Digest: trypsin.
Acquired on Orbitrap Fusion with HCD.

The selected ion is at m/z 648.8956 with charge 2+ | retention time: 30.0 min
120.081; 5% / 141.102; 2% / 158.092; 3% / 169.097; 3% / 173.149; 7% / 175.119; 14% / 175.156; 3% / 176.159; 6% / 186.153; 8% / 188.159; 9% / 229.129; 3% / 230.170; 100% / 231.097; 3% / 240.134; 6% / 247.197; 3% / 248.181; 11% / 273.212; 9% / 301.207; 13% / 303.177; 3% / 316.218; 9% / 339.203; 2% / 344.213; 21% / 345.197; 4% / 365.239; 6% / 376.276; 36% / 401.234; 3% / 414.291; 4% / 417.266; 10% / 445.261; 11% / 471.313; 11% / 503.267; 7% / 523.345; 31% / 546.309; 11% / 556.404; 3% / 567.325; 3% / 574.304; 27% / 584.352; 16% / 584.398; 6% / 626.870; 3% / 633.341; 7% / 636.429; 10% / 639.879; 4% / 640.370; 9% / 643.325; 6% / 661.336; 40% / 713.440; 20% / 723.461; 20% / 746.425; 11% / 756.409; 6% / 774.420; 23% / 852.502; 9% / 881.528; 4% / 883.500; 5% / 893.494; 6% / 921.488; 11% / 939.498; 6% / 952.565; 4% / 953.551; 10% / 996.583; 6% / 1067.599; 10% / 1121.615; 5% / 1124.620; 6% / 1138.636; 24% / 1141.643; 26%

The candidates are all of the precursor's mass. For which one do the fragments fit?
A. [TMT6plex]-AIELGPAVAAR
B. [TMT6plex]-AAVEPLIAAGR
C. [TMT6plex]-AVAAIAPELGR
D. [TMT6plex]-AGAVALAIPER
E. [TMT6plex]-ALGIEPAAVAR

E fits best. b and y ions that find a matching peak: 8 for A, 5 for B, 5 for C, 3 for D and 11 for E.

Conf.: confident
Matched peaks: y1-NH3 (158.09) | y1 (175.12) | y2-NH3 (229.13) | intact tag (230.17) | a1 (273.21) | b1 (301.21) | b2 (414.29) | b3 (471.31) | a4 (556.40) | y6-NH3 (567.33) | y6 (584.35) | b4 (584.40) | b5 (713.44) | b7 (881.53) | y9 (883.50) | b8 (952.57) | y10 (996.58)